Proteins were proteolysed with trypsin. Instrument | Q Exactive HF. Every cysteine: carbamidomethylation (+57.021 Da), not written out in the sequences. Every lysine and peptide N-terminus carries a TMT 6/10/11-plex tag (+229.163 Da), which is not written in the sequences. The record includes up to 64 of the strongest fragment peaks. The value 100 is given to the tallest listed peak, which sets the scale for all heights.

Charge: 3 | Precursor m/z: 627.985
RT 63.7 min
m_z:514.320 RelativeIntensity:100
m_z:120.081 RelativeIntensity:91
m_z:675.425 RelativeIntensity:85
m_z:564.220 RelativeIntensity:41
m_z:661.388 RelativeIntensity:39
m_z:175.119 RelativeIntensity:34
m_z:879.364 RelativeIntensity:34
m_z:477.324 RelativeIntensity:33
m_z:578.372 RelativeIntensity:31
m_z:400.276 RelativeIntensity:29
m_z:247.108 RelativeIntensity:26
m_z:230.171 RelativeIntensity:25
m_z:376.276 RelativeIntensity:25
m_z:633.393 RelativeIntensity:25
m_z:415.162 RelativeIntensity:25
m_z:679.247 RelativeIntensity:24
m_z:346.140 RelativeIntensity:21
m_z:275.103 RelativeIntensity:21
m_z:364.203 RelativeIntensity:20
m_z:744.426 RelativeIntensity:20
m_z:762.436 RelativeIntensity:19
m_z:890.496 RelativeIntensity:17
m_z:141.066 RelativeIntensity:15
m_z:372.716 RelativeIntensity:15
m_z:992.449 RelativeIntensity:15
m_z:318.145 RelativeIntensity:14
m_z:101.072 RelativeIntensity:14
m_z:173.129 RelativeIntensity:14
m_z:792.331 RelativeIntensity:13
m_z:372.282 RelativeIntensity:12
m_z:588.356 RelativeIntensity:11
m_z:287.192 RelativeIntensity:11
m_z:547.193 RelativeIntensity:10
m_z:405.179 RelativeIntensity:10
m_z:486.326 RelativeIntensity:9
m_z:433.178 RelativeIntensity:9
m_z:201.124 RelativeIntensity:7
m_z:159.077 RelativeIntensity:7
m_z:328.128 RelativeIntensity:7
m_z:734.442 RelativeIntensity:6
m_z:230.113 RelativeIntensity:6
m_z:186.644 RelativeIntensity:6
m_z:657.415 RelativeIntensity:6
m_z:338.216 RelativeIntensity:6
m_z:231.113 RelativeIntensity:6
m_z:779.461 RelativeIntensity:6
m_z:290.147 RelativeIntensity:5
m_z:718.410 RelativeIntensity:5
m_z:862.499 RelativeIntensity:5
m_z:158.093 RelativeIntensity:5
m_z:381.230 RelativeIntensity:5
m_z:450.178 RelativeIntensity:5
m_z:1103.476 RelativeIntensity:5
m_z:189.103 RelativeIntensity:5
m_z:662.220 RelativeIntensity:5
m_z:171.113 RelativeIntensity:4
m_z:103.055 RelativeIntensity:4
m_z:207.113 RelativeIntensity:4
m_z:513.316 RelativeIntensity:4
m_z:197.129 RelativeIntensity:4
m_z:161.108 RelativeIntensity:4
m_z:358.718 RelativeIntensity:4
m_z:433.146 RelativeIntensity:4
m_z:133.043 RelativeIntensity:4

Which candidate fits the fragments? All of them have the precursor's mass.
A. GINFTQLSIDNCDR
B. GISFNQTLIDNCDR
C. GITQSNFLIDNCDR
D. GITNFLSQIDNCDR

(A)

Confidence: 99%
Fragment ions: immonium Q 101.072 | immonium F 120.081 | immonium C(cam) 133.043 | y1-NH3 158.093 | LS-CO internal 173.129 | y1 175.119 | LS internal 201.124 | TQ internal 230.113 | cleaved tag 230.171 | b1 287.192 | y2 290.147 | a2 372.282 | b2 400.276 | y3-NH3 433.146 | y3 450.178 | a3 486.326 | b3 514.320 | y4-NH3 547.193 | y4 564.220 | a4 633.393 | b4 661.388 | y5-NH3 662.220 | y5 679.247 | a5 734.442 | b5-H2O 744.426 | b5 762.436 | y6 792.331 | a6 862.499 | y7 879.364 | b6 890.496 | y8 992.449 | y9-NH3 1103.476